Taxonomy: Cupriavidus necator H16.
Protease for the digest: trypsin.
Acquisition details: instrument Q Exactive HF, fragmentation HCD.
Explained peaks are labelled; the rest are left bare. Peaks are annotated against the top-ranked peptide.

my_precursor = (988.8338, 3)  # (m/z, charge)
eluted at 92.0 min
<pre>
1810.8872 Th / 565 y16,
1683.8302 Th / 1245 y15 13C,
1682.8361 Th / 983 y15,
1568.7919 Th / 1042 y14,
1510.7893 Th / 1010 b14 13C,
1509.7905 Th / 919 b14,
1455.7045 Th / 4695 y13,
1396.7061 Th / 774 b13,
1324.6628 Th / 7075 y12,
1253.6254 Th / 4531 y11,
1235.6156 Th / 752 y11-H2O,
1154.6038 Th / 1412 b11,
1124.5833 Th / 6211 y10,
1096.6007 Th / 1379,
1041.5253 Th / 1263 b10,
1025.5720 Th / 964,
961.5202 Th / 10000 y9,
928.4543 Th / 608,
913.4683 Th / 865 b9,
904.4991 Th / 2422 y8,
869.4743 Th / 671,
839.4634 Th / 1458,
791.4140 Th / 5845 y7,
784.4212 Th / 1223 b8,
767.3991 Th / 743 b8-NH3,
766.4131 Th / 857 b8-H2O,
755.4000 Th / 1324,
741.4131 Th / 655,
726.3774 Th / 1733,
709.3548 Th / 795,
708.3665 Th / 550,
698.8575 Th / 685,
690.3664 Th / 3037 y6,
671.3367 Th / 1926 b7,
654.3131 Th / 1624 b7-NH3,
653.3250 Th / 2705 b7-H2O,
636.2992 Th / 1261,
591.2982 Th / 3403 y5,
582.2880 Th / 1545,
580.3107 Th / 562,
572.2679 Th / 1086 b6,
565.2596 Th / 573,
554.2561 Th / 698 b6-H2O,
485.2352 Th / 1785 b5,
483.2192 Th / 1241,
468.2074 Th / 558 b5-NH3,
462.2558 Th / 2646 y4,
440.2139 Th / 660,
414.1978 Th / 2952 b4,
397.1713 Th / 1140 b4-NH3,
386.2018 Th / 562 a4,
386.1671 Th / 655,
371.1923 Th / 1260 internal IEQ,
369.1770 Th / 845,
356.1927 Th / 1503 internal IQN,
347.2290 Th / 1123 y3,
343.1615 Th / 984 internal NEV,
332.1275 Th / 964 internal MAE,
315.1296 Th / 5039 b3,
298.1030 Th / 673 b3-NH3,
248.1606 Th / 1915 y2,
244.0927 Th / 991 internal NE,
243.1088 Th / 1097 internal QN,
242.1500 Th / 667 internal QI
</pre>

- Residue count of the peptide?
  Number of residues: 27.

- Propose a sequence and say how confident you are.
  #1 ANEVASVIEQIQNLMAEYGLTVEDVTK - 0.99

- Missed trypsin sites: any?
  Count: 0.

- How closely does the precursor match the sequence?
  Theoretical m/z = 988.8339, thus error = -0.1 ppm.